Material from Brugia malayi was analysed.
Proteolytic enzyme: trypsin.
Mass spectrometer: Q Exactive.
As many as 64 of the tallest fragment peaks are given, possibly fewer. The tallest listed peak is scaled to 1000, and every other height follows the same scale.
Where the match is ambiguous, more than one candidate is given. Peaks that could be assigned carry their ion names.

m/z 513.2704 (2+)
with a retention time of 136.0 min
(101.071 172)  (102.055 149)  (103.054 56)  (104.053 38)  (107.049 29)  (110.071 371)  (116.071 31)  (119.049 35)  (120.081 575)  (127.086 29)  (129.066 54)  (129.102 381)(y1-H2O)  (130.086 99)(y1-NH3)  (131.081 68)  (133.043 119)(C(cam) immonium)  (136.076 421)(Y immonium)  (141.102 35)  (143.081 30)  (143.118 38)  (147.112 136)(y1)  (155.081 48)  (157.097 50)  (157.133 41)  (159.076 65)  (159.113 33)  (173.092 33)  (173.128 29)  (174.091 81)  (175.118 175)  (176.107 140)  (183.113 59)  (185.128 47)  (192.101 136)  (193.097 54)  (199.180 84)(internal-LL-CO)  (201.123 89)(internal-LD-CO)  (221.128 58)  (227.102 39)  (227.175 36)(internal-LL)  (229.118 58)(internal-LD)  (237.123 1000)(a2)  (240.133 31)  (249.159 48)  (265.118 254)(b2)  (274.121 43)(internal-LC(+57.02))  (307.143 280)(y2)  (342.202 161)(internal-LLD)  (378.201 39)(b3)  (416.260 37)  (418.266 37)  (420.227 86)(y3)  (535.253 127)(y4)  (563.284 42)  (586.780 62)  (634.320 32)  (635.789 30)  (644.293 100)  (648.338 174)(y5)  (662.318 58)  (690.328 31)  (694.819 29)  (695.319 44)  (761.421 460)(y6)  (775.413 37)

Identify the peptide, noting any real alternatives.
TYLLDLC(+57.02)K
Posterior probability: 99%
Alternative assignments: nothing close

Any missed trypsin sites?
None present.

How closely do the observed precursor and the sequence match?
The calculated m/z is 513.2704, so the error is -0.1 ppm.

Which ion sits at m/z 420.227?
Ion: y3. m/z: 420.227. Corresponds to the last 3 residues (LCK), charge 1+.

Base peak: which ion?
The ion a2 gives the peak at m/z 237.123; it corresponds to the first 2 residues (TY), charge 1+, minus CO.